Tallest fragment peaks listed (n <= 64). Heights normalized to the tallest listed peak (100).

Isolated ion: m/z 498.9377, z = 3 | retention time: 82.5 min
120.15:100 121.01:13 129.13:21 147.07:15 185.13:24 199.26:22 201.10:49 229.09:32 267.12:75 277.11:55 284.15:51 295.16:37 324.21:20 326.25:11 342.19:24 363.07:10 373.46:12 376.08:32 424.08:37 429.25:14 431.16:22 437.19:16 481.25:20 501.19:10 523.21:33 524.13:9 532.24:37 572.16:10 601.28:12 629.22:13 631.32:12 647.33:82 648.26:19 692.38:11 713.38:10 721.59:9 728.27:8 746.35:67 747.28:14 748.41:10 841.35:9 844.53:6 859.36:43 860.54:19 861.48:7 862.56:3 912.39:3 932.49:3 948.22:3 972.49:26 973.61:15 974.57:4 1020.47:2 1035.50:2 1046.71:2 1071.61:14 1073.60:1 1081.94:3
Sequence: FFEVILVDTFHK (99%)
Formula: C74H107N15O18
Theoretical neutral mass: 1493.7919 Da
Precursor mass error: -0.4 ppm
Matched intensity: 69%
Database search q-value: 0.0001
Source protein: Ribosomal protein L15 (rpl15.L, Q7ZWZ7)
Residues: 129-140
Measured neutral mass: 1493.791 Da
Residues whose order the peaks leave open: none
Interpreted peaks:
120.15 100 Imm-F
121.01 13 ?
129.13 21 y1-H2O+
147.07 15 y1+
185.13 24 ?
199.26 22 ?
201.10 49 ?
229.09 32 ?
267.12 75 a2+
277.11 55 b2-H2O+
284.15 51 y2+
295.16 37 b2+
324.21 20 y5++
326.25 11 ?
342.19 24 ?
363.07 10 ?
373.46 12 y6++
376.08 32 ?
424.08 37 b3+
429.25 14 ?
431.16 22 y3+
437.19 16 ?
481.25 20 ?
501.19 10 ?
523.21 33 b4+
524.13 9 b4+ isotope
532.24 37 y4+
572.16 10 ?
601.28 12 y10++
629.22 13 y5-H2O+
631.32 12 ?
647.33 82 y5+
648.26 19 y5+ isotope
692.38 11 ?
713.38 10 ?
721.59 9 ?
728.27 8 y6-H2O+
746.35 67 y6+
747.28 14 y6+ isotope
748.41 10 ?
841.35 9 ?
844.53 6 ?
859.36 43 y7+
860.54 19 y7+ isotope
861.48 7 ?
862.56 3 ?
912.39 3 ?
932.49 3 ?
948.22 3 ?
972.49 26 y8+
973.61 15 y8+ isotope
974.57 4 ?
1020.47 2 ?
1035.50 2 ?
1046.71 2 ?
1071.61 14 y9+
1073.60 1 ?
1081.94 3 ?

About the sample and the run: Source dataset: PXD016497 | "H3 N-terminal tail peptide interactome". The sample derives from Xenopus laevis. Recorded for this sample: material: egg extract; extract: biotinylated H3.3 N-terminal tail peptide pull-down, streptavidin beads. Protease used: trypsin. Fragmentation: HCD; instrument: Orbitrap Fusion. Low-resolution MS/MS; allow 0.5 m/z on fragment masses.